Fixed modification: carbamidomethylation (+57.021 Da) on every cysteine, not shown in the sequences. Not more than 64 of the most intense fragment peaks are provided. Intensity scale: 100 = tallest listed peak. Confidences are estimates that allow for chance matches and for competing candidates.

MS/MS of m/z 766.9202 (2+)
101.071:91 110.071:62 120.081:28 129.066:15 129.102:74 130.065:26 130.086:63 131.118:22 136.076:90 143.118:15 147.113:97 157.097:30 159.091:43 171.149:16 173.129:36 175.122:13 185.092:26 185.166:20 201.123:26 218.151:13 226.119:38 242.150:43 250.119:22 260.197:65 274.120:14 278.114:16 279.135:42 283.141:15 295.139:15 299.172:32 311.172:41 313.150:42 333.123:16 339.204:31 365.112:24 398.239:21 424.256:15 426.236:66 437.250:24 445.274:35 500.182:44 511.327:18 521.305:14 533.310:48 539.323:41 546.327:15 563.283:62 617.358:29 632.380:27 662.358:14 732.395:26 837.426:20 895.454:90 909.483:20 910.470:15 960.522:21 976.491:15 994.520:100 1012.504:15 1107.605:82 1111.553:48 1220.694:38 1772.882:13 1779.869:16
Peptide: SPQLLVYNAKTLAD, 90%
Mods: none
Formula: C69H113N17O22
Theoretical neutral mass: 1531.8246 Da
Precursor error: +0.8 ppm
Matched intensity: 36%
Cleavages seen: 6 of 13
Order not shown by the fragments: S1-P2, N8-D14
Peak annotations:
ion	m/z
Q immonium	101.071
Y immonium	136.076
a2	157.097
b2	185.092
b3-18	295.139
b3	313.150
internal PQL	339.204
a4	398.239
b4	426.236
a5	511.327
b5-18	521.305
b5	539.323
y7	732.395
y8	895.454
y9	994.520
y10	1107.605
y11	1220.694

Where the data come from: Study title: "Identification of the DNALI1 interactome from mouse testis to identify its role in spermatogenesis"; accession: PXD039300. This sample is of Mus musculus origin. Sample details: material: testis; genotype: wild type; treatment: anti-DNALI1 immunoprecipitation; extract: anti-DNALI1 immunoprecipitate; method: Orbitrap Fusion HCD DDA. The protease here was trypsin. Fragments with a clear isotope pattern were recalculated as singly charged ions.